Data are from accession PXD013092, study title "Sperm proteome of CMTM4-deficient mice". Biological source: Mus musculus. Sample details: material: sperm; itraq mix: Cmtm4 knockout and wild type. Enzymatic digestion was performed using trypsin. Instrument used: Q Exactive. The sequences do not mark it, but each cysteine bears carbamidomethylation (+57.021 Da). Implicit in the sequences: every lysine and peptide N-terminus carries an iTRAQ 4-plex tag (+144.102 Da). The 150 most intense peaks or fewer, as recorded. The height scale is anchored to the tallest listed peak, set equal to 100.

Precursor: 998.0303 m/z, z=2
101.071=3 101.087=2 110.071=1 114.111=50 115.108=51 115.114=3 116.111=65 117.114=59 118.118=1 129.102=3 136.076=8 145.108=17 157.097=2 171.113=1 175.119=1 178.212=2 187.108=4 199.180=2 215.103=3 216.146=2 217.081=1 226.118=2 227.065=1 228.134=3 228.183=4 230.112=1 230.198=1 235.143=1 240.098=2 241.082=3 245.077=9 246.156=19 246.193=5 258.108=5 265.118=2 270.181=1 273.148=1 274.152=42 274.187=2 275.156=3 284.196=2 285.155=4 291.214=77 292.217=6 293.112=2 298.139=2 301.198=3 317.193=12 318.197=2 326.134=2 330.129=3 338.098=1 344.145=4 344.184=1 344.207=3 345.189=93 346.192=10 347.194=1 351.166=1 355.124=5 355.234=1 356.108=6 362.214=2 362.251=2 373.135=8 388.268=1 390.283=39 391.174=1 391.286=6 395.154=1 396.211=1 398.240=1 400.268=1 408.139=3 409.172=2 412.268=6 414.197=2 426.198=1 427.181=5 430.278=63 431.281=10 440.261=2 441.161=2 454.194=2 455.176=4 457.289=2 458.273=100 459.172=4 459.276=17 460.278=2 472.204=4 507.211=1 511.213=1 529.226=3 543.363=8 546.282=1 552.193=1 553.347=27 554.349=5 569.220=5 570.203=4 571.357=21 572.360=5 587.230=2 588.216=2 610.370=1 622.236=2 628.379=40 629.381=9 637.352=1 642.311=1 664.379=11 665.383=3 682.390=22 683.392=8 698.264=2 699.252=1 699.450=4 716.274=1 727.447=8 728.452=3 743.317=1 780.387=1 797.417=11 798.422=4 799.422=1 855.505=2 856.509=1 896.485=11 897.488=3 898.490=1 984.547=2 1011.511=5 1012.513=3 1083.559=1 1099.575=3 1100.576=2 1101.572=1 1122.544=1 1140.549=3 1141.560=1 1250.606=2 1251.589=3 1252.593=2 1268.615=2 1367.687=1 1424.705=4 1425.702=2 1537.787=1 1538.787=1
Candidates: {"EALLGVQEDVDEYVK": "firm, 99%"}
Molecular formula: C83[13C]6H143N19[15N]2O30
Monoisotopic mass: 1994.0452 Da
Precursor mass error: +0.4 ppm
Share of listed intensity explained: 91%
Bonds covered: 14 of 14
From protein: Reticulocalbin-2 (Rcn2, Q8BP92)
Protein's organism: Mus musculus
Residues whose order the peaks leave open: none
What each peak is:
ion	m/z
immonium Q	101.07
reporter	114.11
reporter	115.11
reporter	115.11
reporter	116.11
reporter	117.11
reporter iso1	118.12
int GV-CO	129.10
immonium Y	136.08
intact tag	145.11
int GV	157.10
int LG	171.11
int DV-CO	187.11
int DV	215.10
int ED-CO	217.08
int ED-H2O	227.07
int VQ	228.13
int QE-CO	230.11
int QE-H2O	240.10
int ED	245.08
a1	246.16
int QE	258.11
int EY-CO	265.12
int LGV	270.18
b1	274.15
y1-NH3	274.19
b1 iso1	275.16
int LLG	284.20
int GVQ	285.16
y1	291.21
y1 iso1	292.22
int EY	293.11
a2	317.19
a2 iso1	318.20
int EDV-H2O	326.13
int DVD	330.13
int EDV	344.15
b2	345.19
b2 iso1	346.19
b2 iso2	347.19
int QED-H2O	355.12
int ALLG	355.23
int QED	373.14
y2	390.28
y2 iso1	391.29
int LGVQ	398.24
int DEY	408.14
int GVQE	414.20
a3	430.28
a3 iso1	431.28
b3-H2O	440.26
b3	458.27
int EDVD	459.17
b3 iso1	459.28
b3 iso2	460.28
int VQED	472.20
int VDEY	507.21
a4	543.36
y3	553.35
y3 iso1	554.35
b4	571.36
b4 iso1	572.36
b5-H2O	610.37
b5	628.38
b5 iso1	629.38
y4-H2O	664.38
y4-H2O iso1	665.38
y4	682.39
y4 iso1	683.39
a6	699.45
b6	727.45
b6 iso1	728.45
y5-NH3	780.39
y5	797.42
y5 iso1	798.42
y5 iso2	799.42
b7	855.51
b7 iso1	856.51
y6	896.49
y6 iso1	897.49
y6 iso2	898.49
b8	984.55
y7	1011.51
y7 iso1	1012.51
b9	1099.58
b9 iso1	1100.58
b9 iso2	1101.57
y8-H2O	1122.54
y8	1140.55
y8 iso1	1141.56
y9-H2O	1250.61
y9-NH3	1251.59
y9-NH3 iso1	1252.59
y9	1268.62
y10	1367.69
y11	1424.71
y11 iso1	1425.70
y12	1537.79
y12 iso1	1538.79